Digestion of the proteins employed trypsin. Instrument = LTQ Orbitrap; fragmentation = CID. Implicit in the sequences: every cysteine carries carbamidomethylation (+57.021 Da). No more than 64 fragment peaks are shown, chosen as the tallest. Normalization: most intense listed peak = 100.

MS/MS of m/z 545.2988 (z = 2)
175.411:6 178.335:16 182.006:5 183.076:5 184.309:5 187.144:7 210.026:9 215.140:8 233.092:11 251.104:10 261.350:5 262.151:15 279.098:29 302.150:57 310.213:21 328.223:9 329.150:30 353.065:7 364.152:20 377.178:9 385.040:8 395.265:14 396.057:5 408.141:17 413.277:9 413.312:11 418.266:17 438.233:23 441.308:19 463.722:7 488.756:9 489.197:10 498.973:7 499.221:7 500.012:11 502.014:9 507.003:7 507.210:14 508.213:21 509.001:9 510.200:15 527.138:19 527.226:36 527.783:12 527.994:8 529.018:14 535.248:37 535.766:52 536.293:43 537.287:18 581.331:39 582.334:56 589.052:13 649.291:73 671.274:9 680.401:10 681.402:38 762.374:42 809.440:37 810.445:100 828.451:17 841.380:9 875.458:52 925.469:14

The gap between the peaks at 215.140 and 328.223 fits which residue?
gap=113.083; residue=leucine or isoleucine (L/I); residue mass=113.084

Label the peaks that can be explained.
{"y2 +SR": 262.151, "y3 +D": 377.178, "y5 +GT": 535.248, "y6 +N": 649.291, "y7 +L": 762.374, "y8 +L": 875.458, "y8(2+)": 438.233, "y9(2+) +T": 488.756, "b2 +IT": 215.140, "b3 +L": 328.223, "b4 +L": 441.308, "b8": 828.451, "b3-H2O": 310.213, "a2": 187.144, "a4": 413.312, "precursor-H2O(2+)": 536.293}

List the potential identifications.
ITLLNGTDSR (99%)